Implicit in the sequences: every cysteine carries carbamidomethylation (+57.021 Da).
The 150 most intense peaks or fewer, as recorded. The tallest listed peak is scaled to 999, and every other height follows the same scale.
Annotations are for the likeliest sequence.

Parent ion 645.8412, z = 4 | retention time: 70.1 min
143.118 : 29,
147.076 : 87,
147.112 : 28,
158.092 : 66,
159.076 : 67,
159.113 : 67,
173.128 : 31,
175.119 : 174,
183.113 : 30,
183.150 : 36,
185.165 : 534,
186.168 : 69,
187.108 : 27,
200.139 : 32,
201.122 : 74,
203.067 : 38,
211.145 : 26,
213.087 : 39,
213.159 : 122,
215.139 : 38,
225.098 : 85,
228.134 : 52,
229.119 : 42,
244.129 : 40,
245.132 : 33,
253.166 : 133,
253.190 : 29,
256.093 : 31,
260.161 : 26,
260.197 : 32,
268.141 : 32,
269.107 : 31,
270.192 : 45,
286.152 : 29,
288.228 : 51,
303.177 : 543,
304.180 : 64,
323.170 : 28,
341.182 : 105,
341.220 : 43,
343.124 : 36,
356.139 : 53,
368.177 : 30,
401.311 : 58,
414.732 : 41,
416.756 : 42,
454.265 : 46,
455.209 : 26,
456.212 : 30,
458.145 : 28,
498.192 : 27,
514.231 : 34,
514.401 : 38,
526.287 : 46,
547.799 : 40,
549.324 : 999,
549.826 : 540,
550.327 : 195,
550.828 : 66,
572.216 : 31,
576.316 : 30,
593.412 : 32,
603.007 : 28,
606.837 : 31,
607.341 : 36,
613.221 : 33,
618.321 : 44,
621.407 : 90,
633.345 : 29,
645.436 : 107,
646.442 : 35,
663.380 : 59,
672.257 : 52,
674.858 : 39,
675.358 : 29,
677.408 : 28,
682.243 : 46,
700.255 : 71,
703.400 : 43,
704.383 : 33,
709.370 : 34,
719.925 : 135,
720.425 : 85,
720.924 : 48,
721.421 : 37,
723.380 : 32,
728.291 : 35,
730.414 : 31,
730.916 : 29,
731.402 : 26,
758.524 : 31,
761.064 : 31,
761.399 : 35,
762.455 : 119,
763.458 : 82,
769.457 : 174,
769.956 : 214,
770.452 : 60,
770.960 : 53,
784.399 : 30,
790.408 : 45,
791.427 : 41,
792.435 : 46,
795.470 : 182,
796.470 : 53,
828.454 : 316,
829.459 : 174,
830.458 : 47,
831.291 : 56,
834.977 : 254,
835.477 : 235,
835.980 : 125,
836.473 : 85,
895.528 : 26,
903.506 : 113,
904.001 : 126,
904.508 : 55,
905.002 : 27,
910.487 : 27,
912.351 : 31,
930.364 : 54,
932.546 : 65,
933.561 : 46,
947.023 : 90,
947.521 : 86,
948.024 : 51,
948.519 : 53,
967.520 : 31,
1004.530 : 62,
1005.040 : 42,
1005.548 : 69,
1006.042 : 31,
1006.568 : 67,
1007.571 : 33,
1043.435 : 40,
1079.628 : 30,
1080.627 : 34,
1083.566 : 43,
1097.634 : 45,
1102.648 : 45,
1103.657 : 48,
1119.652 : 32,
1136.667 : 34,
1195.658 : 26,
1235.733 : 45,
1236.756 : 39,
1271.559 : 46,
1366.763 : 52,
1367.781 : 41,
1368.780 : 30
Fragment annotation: 175.12 = y1 | 303.18 = y3 | 618.32 = y6 | 731.40 = y7 | 828.45 = y8 | 414.73 = y8++ | 1097.63 = y10 | 549.32 = y10++ | 606.84 = y11++ | 663.38 = y12++ | 719.93 = y13++ | 769.46 = y14++ | 834.98 = y15++ | 903.51 = y16++ | 947.02 = y17++ | 1004.53 = y18++ | 1083.57 = y20++ | 761.06 = y21+++ | 213.16 = b2 | 158.09 = y1-NH3 | 286.15 = y3-NH3 | 1079.63 = y10-H2O | 455.21 = b5-NH3 | 185.17 = a2 | 159.08 = internal-GT | 159.11 = internal-VS-CO | 173.13 = internal-LS-CO | 183.11 = internal-LS-H2O | 183.15 = internal-PL-CO | 187.11 = internal-VS | 201.12 = internal-LS | 203.07 = internal-SN(deam) | 211.15 = internal-PL | 225.10 = internal-SH | 229.12 = internal-LD | 269.11 = internal-HM | 270.19 = internal-LR | 356.14 = internal-SHM | 368.18 = internal-HMV | 526.29 = internal-PLSLD | 186.17 = a2 isotope | 304.18 = y3 isotope | 549.83 = y10++ isotope | 550.33 = y10++ 2nd isotope | 550.83 = y10++ 3rd isotope | 607.34 = y11++ isotope | 720.43 = y13++ isotope | 720.92 = y13++ 2nd isotope | 721.42 = y13++ 3rd isotope | 761.40 = y21+++ isotope | 769.96 = y14++ isotope | 770.45 = y14++ 2nd isotope | 770.96 = y14++ 3rd isotope | 829.46 = y8 isotope | 830.46 = y8 2nd isotope | 835.48 = y15++ isotope | 835.98 = y15++ 2nd isotope | 904.00 = y16++ isotope | 904.51 = y16++ 2nd isotope | 905.00 = y16++ 3rd isotope | 947.52 = y17++ isotope | 948.02 = y17++ 2nd isotope | 948.52 = y17++ 3rd isotope | 1005.04 = y18++ isotope | 1005.55 = y18++ 2nd isotope | 1006.04 = y18++ 3rd isotope | 1080.63 = y10-H2O isotope
Match: LVSN(deam)GTDSHMVLLDLRPLSLDGAR
Certainty: fairly high, 95%
Intensity explained: 66%
Bonds covered: 17 of 23
Neutral mass: 2579.336 Da

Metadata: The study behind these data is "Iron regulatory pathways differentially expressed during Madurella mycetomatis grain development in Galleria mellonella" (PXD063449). The sample was taken from Madurella mycetomatis. Recorded for this sample: strain: MM55; material: mycelia; treatment: iron limitation; time: 7 days; medium: iron-deplete yeast nitrogen base with glucose and glutamine, pH 6.5; extract: SDS lysate, FASP tryptic digest. The protein sample was treated with trypsin for digestion. The fragmentation method was HCD, and the measurements were made on Q Exactive.